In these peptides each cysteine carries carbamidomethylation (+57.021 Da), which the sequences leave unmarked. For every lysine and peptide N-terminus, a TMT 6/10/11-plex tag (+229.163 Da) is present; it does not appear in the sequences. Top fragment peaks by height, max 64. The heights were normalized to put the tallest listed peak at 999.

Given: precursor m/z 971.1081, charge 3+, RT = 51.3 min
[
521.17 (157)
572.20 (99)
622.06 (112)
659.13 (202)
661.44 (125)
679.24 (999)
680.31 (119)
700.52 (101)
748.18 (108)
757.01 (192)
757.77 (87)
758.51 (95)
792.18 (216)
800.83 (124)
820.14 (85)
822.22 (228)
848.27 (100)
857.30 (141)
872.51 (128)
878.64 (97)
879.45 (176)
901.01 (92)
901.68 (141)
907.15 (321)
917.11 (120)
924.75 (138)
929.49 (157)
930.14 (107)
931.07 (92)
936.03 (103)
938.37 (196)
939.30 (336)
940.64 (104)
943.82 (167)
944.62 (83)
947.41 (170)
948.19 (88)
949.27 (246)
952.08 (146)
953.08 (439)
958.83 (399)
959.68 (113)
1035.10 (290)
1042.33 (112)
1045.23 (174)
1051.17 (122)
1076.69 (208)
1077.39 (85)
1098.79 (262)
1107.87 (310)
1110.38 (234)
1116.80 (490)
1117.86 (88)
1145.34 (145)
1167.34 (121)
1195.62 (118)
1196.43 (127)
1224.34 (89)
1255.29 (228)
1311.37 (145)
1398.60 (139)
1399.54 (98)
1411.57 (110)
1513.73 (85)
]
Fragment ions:
* 521.17 = y5
* 622.06 = y6
* 679.24 = y7
* 792.18 = y8
* 907.15 = y9
* 1035.10 = y10
* 1255.29 = y12
* 800.83 = y17^2
* 901.68 = y20^2
* 1045.23 = y24^2
* 572.20 = b4
* 659.13 = b5
* 822.22 = b6
* 879.45 = b7
* 1110.38 = b10
* 1167.34 = b11
* 1224.34 = b12
* 1311.37 = b13
* 1398.60 = b14
* 857.30 = b19^2
* 939.30 = b20^2
* 1116.80 = b23^2
* 1145.34 = b24^2
* 1107.87 = b23-18^2
* 757.01 = b16^2 or y16^2
* 1196.43 = a12 or b25^2
* 680.31 = y7+i
Peptide matches:
* IGTASYGSGSGGSSGGGSGYQDLGTSDSGR (confidence 99%)
Error: -1.4 ppm
Matched intensity: 54%
Cleavages seen: 17 of 29
Protein match: Leucine zipper putative tumor suppressor 3 (LZTS3, O60299)
Protein positions: 251-280
Species: Homo sapiens
Residues whose order the peaks leave open: I1-A4, S8-S10, G15-S18, S26-R30

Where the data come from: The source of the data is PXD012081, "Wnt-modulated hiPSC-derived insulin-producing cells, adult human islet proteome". Biological source: Homo sapiens. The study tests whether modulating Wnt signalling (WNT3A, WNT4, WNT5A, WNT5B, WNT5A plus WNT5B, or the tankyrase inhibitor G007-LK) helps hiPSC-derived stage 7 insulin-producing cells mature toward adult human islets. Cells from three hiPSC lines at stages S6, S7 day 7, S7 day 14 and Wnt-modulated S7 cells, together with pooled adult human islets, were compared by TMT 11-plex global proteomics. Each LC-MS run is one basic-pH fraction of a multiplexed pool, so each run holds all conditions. The proteins underwent trypsin digestion. The fragmentation method was CID, and the measurements were made on Orbitrap Fusion. Fragment masses are of low resolution, good to about 0.5 m/z.